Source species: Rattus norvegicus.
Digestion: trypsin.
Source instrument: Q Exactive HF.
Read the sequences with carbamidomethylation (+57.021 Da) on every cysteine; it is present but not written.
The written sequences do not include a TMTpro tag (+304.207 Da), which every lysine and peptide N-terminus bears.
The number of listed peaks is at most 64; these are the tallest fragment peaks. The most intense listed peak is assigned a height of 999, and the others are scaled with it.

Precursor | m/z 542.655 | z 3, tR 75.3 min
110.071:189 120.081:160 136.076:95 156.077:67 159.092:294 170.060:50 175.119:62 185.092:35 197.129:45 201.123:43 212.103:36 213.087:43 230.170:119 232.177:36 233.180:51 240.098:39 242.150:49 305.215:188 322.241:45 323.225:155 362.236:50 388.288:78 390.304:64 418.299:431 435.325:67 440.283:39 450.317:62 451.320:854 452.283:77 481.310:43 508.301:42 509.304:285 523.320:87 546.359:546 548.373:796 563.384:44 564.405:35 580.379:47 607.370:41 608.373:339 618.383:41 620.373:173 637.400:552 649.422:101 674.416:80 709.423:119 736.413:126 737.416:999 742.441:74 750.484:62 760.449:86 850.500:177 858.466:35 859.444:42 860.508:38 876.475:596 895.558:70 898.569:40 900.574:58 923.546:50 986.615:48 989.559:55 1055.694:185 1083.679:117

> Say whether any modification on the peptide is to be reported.
Negative.

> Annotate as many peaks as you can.
451.320 -> y1, 637.400 -> y2, 750.484 -> y3, 418.299 -> b1, 546.359 -> b2, 674.416 -> b3, 876.475 -> b5, 989.559 -> b6, 620.373 -> y2-NH3, 858.466 -> b5-H2O, 859.444 -> b5-NH3, 390.304 -> a1, 159.092 -> immonium W, 305.215 -> intact tag

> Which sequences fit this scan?
LQQSDIWK, probability 99%

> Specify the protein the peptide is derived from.
Heparan sulfate 2-O-sulfotransferase 1 (Hs2st1, G3V7N0), residues 304 to 311.

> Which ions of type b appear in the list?
b1, b2, b3, b5 and b6.